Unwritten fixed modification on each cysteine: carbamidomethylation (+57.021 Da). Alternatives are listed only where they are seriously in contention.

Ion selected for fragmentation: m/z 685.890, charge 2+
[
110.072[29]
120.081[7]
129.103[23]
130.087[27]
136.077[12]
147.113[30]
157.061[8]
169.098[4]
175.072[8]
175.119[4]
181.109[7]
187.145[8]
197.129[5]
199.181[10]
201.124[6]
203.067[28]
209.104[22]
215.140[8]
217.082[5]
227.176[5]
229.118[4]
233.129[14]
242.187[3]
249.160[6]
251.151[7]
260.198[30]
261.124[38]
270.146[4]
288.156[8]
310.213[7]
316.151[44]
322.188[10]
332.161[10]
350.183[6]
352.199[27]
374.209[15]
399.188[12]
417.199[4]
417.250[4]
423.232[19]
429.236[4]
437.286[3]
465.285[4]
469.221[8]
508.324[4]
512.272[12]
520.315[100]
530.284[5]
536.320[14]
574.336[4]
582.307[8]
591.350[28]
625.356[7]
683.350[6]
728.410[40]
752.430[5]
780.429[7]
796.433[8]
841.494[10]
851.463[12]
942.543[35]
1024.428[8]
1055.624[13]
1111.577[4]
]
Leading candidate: SDIITLHAPYIK
Conf.: very high, 99%
Molecular formula: C64H103N15O18; Monoisotopic mass: 1369.7606 Da; Explained intensity: 84%; Backbone bonds with an ion: 9 of 11; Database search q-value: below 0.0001; From protein: 4-phosphoerythronate dehydrogenase (pdxB, A0A0B7GX89)
Fragment assignments:
110.07: imm(H)
129.10: y1-H2O
130.09: y1-NH3
136.08: imm(Y)
147.11: y1
169.10: AP internal
175.07: a2
181.11: HA-CO internal
187.15: IT-CO internal
197.13: IT-H2O internal
199.18: II-CO internal
201.12: DI-CO internal
203.07: b2
209.10: HA internal
215.14: IT internal
227.18: II internal
229.12: DI internal
233.13: PY-CO internal
242.19: y2-H2O
251.15: LH internal
260.20: y2
261.12: PY internal
288.16: a3
316.15: b3
322.19: LHA internal
332.16: APY internal
352.20: TLH internal
374.21: PYI internal
429.24: b4
465.29: ITLH internal
469.22: HAPY internal
512.27: b5-H2O
520.32: y4
530.28: b5
591.35: y5
625.36: b6-H2O
728.41: y6
752.43: a7
780.43: b7
841.49: y7
851.46: b8
942.54: y8
1055.62: y9
1111.58: b10

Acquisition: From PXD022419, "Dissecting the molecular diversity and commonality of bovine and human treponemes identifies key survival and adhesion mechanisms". Experimental condition: material: cell pellet. The proteins underwent trypsin digestion. Recorded on Q Exactive.